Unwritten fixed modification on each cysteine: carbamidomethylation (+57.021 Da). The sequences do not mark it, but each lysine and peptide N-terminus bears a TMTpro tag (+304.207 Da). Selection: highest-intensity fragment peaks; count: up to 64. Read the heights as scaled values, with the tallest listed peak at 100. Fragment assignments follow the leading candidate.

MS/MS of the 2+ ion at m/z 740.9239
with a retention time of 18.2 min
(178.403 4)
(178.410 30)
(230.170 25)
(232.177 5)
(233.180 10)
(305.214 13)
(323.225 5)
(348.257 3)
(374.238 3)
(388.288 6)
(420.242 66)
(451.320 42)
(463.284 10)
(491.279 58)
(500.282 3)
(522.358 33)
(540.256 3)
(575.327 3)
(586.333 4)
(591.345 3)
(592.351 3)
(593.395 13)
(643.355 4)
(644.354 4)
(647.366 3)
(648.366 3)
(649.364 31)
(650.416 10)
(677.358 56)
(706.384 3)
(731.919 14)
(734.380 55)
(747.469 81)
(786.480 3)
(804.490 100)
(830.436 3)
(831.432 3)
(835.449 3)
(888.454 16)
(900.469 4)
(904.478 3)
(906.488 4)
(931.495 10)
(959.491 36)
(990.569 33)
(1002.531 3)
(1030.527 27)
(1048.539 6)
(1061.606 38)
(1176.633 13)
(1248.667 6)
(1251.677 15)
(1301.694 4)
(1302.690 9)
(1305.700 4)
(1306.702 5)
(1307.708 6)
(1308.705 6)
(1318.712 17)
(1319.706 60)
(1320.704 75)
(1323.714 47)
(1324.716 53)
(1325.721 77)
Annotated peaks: 305.21 -> whole tag | 374.24 -> y5++ | 420.24 -> b1 | 451.32 -> y1 | 463.28 -> a2 | 491.28 -> b2 | 522.36 -> y2 | 593.40 -> y3 | 649.36 -> a3 | 650.42 -> y4 | 677.36 -> b3 | 706.38 -> a4 | 731.92 -> precursor-H2O++ | 734.38 -> b4 | 747.47 -> y5 | 804.49 -> y6 | 831.43 -> b5 | 888.45 -> b6 | 931.50 -> a7 | 959.49 -> b7 | 990.57 -> y7 | 1002.53 -> a8 | 1030.53 -> b8 | 1061.61 -> y8
Peptide: DAWGPGAAK
Probability correct: 99%
Lower-ranked matches: none
Elemental formula: C55[13C]14H107N13[15N]4O18
Monoisotopic mass: 1479.8331 Da
Precursor error: +0.1 ppm
Share of listed intensity explained: 58%
Bond coverage: 8 of 8
Observed mass: 1479.833 Da
Residues the ladder does not order: none

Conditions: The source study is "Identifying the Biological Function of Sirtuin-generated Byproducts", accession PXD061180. Sample from Homo sapiens. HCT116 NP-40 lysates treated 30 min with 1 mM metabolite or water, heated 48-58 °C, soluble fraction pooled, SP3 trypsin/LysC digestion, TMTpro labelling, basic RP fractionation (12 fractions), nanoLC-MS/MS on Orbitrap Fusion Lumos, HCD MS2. Sample details: strain: HCT116; material: cell lysate; extract: soluble fraction after 48-58 °C heat gradient; multiplexed treatments: water control, O-acetyl-ADP-ribose, ADP-ribose, nicotinamide, NAD, AMP (1 mM each). Digest: trypsin. Spectra were acquired by HCD fragmentation; the instrument was Orbitrap Fusion Lumos.